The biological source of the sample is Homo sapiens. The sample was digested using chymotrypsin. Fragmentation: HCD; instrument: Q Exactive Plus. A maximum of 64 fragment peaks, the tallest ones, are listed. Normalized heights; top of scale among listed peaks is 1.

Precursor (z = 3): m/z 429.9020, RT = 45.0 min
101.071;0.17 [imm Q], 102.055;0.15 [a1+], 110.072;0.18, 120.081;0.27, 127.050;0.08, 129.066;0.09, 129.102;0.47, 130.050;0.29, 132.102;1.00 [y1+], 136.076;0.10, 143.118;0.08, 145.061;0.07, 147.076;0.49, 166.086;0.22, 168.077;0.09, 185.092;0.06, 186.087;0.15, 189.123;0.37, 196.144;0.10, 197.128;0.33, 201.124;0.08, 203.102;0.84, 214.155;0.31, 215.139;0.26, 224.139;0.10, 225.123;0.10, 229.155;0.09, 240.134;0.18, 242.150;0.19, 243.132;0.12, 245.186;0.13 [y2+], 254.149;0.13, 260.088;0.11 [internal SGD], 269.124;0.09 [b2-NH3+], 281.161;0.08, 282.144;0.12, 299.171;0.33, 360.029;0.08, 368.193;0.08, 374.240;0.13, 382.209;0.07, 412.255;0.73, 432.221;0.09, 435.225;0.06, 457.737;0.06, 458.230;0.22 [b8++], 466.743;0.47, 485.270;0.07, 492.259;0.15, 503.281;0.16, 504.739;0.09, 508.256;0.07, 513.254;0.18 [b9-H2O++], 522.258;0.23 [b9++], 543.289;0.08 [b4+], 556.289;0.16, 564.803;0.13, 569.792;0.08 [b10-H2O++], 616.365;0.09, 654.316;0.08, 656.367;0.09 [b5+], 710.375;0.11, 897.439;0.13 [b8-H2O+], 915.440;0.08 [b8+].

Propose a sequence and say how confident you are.
#1 EREKISGDQLL 99%

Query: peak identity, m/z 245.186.
The ion observed at m/z 245.186 is y2+. It represents the last 2 residues (LL), charge 1+.

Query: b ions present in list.
b4, b5, b8 and b9.